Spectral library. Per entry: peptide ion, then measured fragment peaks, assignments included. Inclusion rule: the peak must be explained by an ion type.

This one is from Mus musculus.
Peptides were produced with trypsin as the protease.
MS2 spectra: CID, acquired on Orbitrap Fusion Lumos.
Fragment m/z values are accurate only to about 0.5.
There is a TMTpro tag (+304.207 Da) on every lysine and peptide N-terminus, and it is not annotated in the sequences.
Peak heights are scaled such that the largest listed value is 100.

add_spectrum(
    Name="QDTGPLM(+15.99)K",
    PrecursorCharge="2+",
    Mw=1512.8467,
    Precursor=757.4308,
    mzs=np.array([451.27,548.29,598.32,649.35,706.43,748.62,865.48,916.49,966.66,1081.63]),
    intensities=np.array([31,100,14,26,27,74,28,22,79,32]),
    ion=["y(1)","b(2)","y(2)","b(3)","b(4)","precursor-H2O 2+","y(5)","b(6)","y(6)","y(7)"]
)
How sure: 99%

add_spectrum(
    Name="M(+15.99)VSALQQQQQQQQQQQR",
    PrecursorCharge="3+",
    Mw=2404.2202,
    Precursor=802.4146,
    mzs=np.array([303.23,414.16,431.16,536.45,542.26,551.21,559.30,560.26,600.45,603.83,638.36,664.62,667.94,670.28,687.40,709.40,723.01,728.45,732.03,792.19,815.43,822.46,823.54,860.36,923.87,943.46,944.46,950.54,951.51,988.27,1052.17,1071.50,1078.58,1079.45,1115.95,1199.50,1206.63,1207.62,1334.81]),
    intensities=np.array([22,10,57,12,11,15,62,12,23,22,13,20,42,10,59,34,9,25,59,58,43,49,16,59,38,34,13,61,20,100,65,26,33,10,41,13,26,13,16]),
    ion=["y(2)","y(3)-NH3","y(3)","y(8) 2+","y(4)-NH3","b(2)","y(4)","y(4) M+1","y(9) 2+","b(8) 2+","b(3)","y(10) 2+","b(9) 2+","y(5)-NH3","y(5)","b(4)","b(10)-H2O 2+","y(11) 2+","b(10) 2+","y(12) 2+","y(6)","b(5)","b(5) M+1","b(12) 2+","b(13) 2+","y(7)","y(7) M+1","b(6)","b(6) M+1","b(14) 2+","b(15) 2+","y(8)","b(7)","b(7) M+1","b(16) 2+","y(9)","b(8)","b(8) M+1","b(9)"]
)
How sure: 99%

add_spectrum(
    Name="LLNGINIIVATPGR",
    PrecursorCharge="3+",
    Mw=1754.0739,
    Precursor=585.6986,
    mzs=np.array([329.11,430.15,483.18,501.21,521.71,555.68,569.52,578.24,600.21,627.89,663.39,713.38,714.14,929.42,1042.51]),
    intensities=np.array([22,42,10,20,78,8,16,32,32,69,100,25,42,7,6]),
    ion=["y(3)","y(4)","y(5)-H2O","y(5)","b(7) 2+","y(11) 2+","b(8)-H2O 2+","b(8) 2+","y(6)","b(9) 2+","b(10) 2+","y(7)","b(11) 2+","b(6)","b(7)"]
)
How sure: 99%

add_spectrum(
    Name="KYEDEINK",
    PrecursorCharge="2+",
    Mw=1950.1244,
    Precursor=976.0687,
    mzs=np.array([451.19,565.25,678.38,737.55,789.50,807.47,900.60,922.61,967.29,1029.65,1144.54,1214.54,1215.43,1273.68,1386.79,1500.85]),
    intensities=np.array([39,27,20,46,10,81,21,22,75,27,100,32,12,31,33,41]),
    ion=["y(1)","y(2)","y(3)","b(1)","y(4)-H2O","y(4)","b(2)","y(5)","precursor-H2O 2+","b(3)","b(4)","y(7)","y(7) M+1","b(5)","b(6)","b(7)"]
)
How sure: 99%